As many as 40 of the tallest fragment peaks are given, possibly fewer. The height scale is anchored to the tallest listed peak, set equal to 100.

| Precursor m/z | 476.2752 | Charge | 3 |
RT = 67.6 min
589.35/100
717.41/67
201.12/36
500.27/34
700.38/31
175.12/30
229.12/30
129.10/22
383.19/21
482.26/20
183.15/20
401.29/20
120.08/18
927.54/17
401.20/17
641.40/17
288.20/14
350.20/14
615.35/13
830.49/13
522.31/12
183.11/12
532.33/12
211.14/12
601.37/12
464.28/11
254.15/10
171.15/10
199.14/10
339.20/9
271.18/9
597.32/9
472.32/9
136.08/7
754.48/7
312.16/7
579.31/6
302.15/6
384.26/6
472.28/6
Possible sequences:
1) VEVTAPLQGMILR, 99%
Modified residues: none
Explained intensity: 73%
Backbone bonds with an ion: 9 of 12
Order not fixed by the main ion series: V1-E2, V3-A5
Explained peaks:
589.35/100 [y5]
717.41/67 [y6]
201.12/36 [a2]
500.27/34 [b5]
700.38/31 [y6-17]
175.12/30 [y1]
229.12/30 [b2]
129.10/22 [?]
383.19/21 [?]
482.26/20 [b5-18]
183.15/20 [internal PL-28]
401.29/20 [y3]
120.08/18 [?]
927.54/17 [y8]
401.20/17 [internal EVTA]
641.40/17 [?]
288.20/14 [y2]
350.20/14 [?]
615.35/13 [?]
830.49/13 [y7]
522.31/12 [?]
183.11/12 [?]
532.33/12 [y4]
211.14/12 [internal PL]
601.37/12 [?]
464.28/11 [y8(2+)]
254.15/10 [?]
171.15/10 [?]
199.14/10 [?]
339.20/9 [internal PLQ]
271.18/9 [y2-17]
597.32/9 [b6]
472.32/9 [?]
136.08/7 [?]
754.48/7 [?]
312.16/7 [?]
579.31/6 [b6-18]
302.15/6 [internal GMI]
384.26/6 [y3-17]
472.28/6 [a5]

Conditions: Peptides were produced with trypsin as the protease. Recorded with HCD fragmentation (instrument: Orbitrap Exploris 480).